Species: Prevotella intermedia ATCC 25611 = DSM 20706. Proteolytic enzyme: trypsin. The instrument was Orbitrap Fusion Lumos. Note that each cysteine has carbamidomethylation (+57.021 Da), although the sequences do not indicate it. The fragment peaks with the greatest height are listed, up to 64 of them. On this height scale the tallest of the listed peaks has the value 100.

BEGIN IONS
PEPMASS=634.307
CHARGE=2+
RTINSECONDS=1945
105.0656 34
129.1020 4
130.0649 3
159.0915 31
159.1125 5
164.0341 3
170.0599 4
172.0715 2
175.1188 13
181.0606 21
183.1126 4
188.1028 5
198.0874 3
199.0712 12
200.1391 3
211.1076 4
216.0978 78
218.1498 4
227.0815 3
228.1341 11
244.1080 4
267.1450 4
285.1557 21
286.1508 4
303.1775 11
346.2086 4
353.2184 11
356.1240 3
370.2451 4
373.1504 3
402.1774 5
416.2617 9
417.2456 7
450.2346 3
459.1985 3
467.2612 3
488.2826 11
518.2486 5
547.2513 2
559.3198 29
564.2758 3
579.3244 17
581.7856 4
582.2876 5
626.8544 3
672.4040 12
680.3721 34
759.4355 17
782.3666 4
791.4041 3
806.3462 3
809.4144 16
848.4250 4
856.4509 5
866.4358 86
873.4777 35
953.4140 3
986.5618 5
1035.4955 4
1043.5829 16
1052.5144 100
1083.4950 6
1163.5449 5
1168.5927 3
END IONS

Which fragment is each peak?
y1: 175.12
y2: 303.18
y3: 416.26
y4: 579.32
y5: 680.37
y6: 809.41
y7: 866.44
y8: 1052.51
b2: 216.10
b3: 402.18
b4: 459.20
y2-17: 286.15
y6-18: 791.40
y7-18: 848.43
y8-17: 1035.50
y8-17^2+: 518.25
y9-17: 1163.54
y9-18^2+: 581.79
b2-18: 198.09
b2-17: 199.07
a2: 188.10
internal-WG: 244.11
internal-WGE: 373.15
imm(W): 159.09
y9-18^2+ 13C: 582.29

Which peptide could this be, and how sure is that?
SQWGETYIQR
Probability: 0.99